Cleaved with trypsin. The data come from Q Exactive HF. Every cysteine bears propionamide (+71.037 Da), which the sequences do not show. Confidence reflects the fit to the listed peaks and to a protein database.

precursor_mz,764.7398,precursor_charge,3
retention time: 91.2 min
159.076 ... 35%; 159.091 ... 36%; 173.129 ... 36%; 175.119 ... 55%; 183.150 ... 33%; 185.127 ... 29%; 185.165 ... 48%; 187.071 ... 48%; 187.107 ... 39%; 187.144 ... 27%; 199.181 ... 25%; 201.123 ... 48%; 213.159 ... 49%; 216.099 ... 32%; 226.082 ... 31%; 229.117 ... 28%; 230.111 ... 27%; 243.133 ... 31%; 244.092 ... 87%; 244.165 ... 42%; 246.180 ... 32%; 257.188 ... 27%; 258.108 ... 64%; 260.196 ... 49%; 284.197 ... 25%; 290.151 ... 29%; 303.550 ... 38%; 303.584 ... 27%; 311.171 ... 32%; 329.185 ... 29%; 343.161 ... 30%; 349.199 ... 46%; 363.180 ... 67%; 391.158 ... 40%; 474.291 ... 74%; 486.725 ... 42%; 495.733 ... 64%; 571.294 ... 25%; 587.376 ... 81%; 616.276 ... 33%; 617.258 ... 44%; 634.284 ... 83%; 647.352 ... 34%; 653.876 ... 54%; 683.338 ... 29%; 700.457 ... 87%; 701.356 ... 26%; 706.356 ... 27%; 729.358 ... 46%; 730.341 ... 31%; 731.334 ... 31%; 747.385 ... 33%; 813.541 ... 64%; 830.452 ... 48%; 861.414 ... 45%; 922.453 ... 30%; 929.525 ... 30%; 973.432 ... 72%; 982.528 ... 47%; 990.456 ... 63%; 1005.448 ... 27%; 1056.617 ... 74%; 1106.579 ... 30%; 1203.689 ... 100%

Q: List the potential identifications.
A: QTVSM[+15.9949]AINEVFNELILDVLK [99%]

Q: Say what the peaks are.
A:
ion	m/z
y10	1203.689
y6	700.457
b6	634.284
y5	587.376
y9	1056.617
y4	474.291
b9-NH3	973.432
y7	813.541
b9	990.456
y2	260.196
y17++	982.528
b7-H2O	729.358
b8	861.414
b6-NH3	617.258
int(FNE)	391.158
b6-H2O	616.276
b7	747.385
b3-H2O	311.171
b7-NH3	730.341
int(NEV)	343.161
b3	329.185
b2	230.111

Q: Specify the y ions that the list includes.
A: y2, y4, y5, y6, y7, y9, y10 and y17.

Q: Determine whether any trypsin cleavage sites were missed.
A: Zero.

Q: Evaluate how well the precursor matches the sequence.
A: The calculated m/z is 764.7434, so the error is -4.7 ppm.